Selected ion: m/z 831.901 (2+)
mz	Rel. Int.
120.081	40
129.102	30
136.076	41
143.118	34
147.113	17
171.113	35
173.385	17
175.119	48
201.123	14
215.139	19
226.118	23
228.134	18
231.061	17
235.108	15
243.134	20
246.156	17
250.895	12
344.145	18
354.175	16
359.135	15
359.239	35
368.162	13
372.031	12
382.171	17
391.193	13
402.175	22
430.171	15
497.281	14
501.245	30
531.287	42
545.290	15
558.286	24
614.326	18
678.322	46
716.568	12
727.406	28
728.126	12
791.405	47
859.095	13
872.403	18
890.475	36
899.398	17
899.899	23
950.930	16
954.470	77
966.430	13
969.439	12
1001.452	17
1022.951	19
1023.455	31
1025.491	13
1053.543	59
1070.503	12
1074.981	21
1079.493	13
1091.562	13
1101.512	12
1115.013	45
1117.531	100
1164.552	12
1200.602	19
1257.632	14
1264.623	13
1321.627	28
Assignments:
ion	m/z
imm F	120.081
imm Y	136.076
a2	143.118
b2	171.113
y1	175.119
b3	228.134
y2	246.156
y3	359.239
int. GFY	368.162
b5-NH3	382.171
y5	531.287
y6-CH4SO	614.326
y6	678.322
y7-CH4SO	727.406
y7	791.405
b8	872.403
y8-CH4SO	890.475
y8	954.470
y9-CH4SO	1053.543
y9	1117.531
y10-CH4SO	1200.602
y11-CH4SO	1257.632
y11	1321.627
Peptide: VAGNGFYYLM[+15.9949]GDIAR
Probability: 99%
Lower-ranked matches: nothing close
Monoisotopic mass: 1661.7872 Da; Intensity explained: 54%; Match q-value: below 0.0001

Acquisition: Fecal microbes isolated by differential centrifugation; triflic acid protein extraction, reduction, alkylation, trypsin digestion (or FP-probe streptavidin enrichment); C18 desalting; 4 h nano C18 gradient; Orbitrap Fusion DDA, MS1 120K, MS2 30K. Sample details: organism: human gut microbiota; material: fecal microbes (stool). Proteins were cut into peptides with trypsin. Note that the data were acquired on Orbitrap Fusion with HCD fragmentation.